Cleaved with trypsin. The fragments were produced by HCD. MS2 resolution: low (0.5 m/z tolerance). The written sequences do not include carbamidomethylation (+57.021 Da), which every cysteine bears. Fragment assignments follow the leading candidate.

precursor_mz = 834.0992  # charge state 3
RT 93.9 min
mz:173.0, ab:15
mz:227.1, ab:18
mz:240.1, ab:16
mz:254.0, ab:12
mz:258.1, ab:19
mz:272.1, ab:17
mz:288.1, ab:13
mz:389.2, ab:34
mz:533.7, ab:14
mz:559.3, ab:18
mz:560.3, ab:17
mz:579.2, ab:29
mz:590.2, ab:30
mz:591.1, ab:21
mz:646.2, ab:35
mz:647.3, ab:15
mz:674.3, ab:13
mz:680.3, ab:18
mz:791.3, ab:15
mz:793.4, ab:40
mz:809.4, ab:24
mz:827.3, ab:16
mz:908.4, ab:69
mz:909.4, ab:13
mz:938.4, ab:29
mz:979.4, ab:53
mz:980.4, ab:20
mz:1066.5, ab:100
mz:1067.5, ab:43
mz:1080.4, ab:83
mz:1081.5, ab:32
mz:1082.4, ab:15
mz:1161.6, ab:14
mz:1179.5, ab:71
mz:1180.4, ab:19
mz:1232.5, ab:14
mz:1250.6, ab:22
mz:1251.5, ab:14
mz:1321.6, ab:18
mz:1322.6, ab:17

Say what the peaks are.
mz,ion
389.2,y3 +LEK
559.3,y5 +GL
646.2,y6 +S
793.4,y7 +F
908.4,y8 +D
979.4,y9 +A
1080.4,y10 +T
240.1,b2 +(-17.03)-QK
579.2,b5 +PEL
680.3,b6 +T
809.4,b7 +E
938.4,b8 +E
1066.5,b9 +Q
533.7,b9^2+
258.1,y2-H2O
791.3,b7-H2O
590.2,y11^2+ or b10^2+
1179.5,y11 or b10
1232.5,b11-H2O or y12-H2O
1250.6,y12 or b11
1321.6,b12 or y13
647.3,y6 isotope
909.4,y8 isotope
980.4,y9 isotope
1067.5,b9 isotope
1081.5,y10 isotope

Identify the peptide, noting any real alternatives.
(-17.03)-QKPELTEEQLAAVTADFSGLLEK
Confidence: confident
Could also be: n/a

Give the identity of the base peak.
The peak at m/z 1066.5 is assigned to b9, which represents the first 9 residues (QKPELTEEQ), charge 1+.

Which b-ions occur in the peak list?
b2, b5, b6, b7, b8 and b9.

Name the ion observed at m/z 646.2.
The m/z 646.2 peak is y6, meaning the last 6 residues (SGLLEK), charge 1+.